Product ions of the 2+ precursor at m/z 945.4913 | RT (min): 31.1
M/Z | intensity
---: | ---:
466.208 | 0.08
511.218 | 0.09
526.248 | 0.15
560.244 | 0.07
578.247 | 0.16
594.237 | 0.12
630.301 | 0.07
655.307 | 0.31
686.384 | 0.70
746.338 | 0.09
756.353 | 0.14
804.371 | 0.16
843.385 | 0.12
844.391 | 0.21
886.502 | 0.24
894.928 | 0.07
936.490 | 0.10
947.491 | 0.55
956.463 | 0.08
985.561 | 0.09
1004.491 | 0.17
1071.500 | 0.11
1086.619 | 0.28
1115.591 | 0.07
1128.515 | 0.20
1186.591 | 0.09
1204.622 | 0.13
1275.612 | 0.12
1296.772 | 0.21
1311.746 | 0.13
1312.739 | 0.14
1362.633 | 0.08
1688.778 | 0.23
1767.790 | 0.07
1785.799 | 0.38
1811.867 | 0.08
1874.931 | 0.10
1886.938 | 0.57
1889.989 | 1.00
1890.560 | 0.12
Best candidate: LFDSDP(ox)ITVTVPVEVSR
Posterior probability: 40%
Competing matches: none in contention
Measured neutral mass: 1888.968 Da
Fragment assignments: 686.384 y6 | 886.502 y8 | 985.561 y9 | 1086.619 y10 | 1312.739 y12 | 578.247 b5 | 804.371 b7 | 1004.491 b9 | 1204.622 b11 | 560.244 b5-H2O | 1186.591 b11-H2O | 936.490 parent-H2O(2+) | 1889.989 parent

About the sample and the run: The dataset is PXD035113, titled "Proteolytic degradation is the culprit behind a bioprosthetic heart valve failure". The sample derives from Homo sapiens. The study asks which factors drive structural valve deterioration of bioprosthetic heart valves fixed with ethylene glycol diglycidyl ether (EGDE) instead of glutaraldehyde. Proteomes of EGDE-treated bioprosthetic valves explanted because of structural valve deterioration were compared with native aortic valves excised for calcific aortic valve disease. Peptides were produced with trypsin as the protease. The instrument used was maXis.